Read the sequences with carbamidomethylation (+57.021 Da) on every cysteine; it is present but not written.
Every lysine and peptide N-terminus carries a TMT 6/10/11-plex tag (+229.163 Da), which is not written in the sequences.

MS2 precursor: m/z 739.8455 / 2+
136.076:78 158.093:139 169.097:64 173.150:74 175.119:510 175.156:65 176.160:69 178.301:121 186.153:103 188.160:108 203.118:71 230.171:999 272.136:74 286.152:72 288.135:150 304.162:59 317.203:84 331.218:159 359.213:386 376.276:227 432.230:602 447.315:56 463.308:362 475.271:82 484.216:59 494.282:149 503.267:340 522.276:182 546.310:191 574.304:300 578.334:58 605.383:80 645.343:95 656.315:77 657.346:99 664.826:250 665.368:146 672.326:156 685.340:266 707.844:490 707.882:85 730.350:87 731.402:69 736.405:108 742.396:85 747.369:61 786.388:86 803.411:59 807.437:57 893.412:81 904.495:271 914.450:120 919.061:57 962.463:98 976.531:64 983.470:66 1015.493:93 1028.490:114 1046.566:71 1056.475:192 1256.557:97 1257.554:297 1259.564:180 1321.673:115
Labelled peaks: 175.12 [y1 +R], 304.16 [y2 +E], 359.21 [b1 +E], 522.28 [b2 +Y], 685.34 [b3 +Y], 786.39 [b4 +T], 914.45 [b5 +Q], 1028.49 [b6 +N], 158.09 [y1-NH3], 286.15 [y2-H2O], 730.35 [y6-CH4SO], 893.41 [y7-CH4SO], 1056.48 [y8-CH4SO], 331.22 [a1], 494.28 [a2], 657.35 [a3], 707.84 [precursor-CH4SO++], 136.08 [immonium Y], 230.17 [whole tag]
Putative peptide: EYYTQNM(ox)ER
Assignment confidence: 99%
PTMs: oxidation on M7
Calculated mass: 1477.6710 Da
Bond coverage: 8 of 8
Protein match: Pre-mRNA-splicing factor RBM22 (Rbm22, Q8BHS3)
Location: 115-123
Taxon: Mus musculus
Precursor neutral mass: 1477.676 Da
Order taken from the database: none

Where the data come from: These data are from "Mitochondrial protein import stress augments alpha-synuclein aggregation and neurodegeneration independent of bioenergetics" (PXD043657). This sample is of Mus musculus origin. Conditions of this sample: material: spinal cord, Triton X-100 insoluble fraction; extract: 0.5% Triton X-100 insoluble fraction. Protein cleavage by trypsin. What were the spectra measured on? Orbitrap Fusion Lumos.